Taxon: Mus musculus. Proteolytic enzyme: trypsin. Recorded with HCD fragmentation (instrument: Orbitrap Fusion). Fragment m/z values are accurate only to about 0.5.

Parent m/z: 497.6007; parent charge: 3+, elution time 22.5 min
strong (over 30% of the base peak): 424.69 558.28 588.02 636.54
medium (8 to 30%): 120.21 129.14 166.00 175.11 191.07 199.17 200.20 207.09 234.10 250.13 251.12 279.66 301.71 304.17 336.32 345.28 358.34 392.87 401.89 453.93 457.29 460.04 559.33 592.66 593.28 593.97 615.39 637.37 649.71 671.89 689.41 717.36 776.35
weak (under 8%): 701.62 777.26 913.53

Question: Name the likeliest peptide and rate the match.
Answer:
1. IHTLLHSMPSAQR (confidence 99%)

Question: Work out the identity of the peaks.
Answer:
| m/z | ion |
|---|---|
| 175.11 | y1 |
| 558.28 | y5 |
| 279.66 | y5^2 |
| 345.28 | y6^2 |
| 776.35 | y7 |
| 913.53 | y8 |
| 457.29 | y8^2 |
| 460.04 | y12^3 |
| 251.12 | b2 |
| 358.34 | b6^2 |
| 401.89 | b7^2 |
| 336.32 | y6-H2O^2 |
| 392.87 | b7-H2O^2 |
| 689.41 | y6 or y12^2 |
| 777.26 | y7 iso1 |

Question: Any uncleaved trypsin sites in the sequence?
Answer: Missed sites: 0.